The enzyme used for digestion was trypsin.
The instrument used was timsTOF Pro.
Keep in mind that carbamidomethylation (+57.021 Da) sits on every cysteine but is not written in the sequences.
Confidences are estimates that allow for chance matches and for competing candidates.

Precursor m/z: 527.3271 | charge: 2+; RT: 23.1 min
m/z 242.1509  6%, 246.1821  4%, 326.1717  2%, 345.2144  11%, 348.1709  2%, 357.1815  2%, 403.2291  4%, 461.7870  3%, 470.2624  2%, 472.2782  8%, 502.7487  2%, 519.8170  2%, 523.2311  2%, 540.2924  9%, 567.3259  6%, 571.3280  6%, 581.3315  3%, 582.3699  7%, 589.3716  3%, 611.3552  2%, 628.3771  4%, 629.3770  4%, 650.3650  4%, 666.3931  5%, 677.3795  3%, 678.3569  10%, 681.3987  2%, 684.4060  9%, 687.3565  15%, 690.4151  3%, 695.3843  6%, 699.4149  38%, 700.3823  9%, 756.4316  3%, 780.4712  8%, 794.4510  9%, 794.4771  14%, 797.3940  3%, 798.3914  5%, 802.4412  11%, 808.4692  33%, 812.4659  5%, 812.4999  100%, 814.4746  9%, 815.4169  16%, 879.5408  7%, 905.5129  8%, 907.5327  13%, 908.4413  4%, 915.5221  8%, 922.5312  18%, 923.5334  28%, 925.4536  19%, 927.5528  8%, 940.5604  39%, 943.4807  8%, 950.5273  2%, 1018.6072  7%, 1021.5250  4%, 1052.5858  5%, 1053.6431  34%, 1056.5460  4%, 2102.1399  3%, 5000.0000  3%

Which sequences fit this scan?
{"LQLARPEVK": "99%"}

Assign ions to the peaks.
246.18 (y2); 472.28 (y4); 628.38 (y5); 699.41 (y6); 812.50 (y7); 940.56 (y8); 242.15 (b2); 582.37 (b5); 808.47 (b7); 907.53 (b8); 611.36 (y5-NH3); 681.40 (y6-H2O); 923.53 (y8-NH3); 780.47 (a7); 879.54 (a8); 1053.64 (precursor); 326.17 (internal PEV)